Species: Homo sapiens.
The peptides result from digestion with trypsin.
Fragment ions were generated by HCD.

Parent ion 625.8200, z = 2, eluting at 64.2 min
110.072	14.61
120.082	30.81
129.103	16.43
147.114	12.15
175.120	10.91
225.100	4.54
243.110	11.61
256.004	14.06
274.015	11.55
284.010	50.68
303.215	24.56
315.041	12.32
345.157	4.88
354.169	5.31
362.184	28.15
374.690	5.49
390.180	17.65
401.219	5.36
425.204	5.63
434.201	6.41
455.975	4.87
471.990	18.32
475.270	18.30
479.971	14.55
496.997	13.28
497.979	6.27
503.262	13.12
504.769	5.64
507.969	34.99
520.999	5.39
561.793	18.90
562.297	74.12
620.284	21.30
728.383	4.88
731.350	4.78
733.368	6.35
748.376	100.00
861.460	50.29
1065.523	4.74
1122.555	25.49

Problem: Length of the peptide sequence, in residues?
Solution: Its length is 12 residues.

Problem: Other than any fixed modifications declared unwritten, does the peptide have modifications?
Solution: No modification to report.

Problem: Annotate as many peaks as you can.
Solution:
* 147.114 = y1
* 303.215 = y2
* 562.297 = y5
* 748.376 = y6
* 374.690 = y6(2+)
* 861.460 = y7
* 504.769 = y8(2+)
* 561.793 = y10(2+)
* 243.110 = b4
* 390.180 = b5
* 503.262 = b6
* 129.103 = y1-H2O
* 401.219 = y3-NH3
* 731.350 = y6-NH3
* 225.100 = b4-H2O
* 362.184 = a5
* 475.270 = a6
* 120.082 = immonium F

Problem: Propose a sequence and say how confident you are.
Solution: GAGGFLWGSDRK
How sure: 99%

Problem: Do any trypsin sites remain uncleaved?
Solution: No cut occurred after R11, so the count is 1.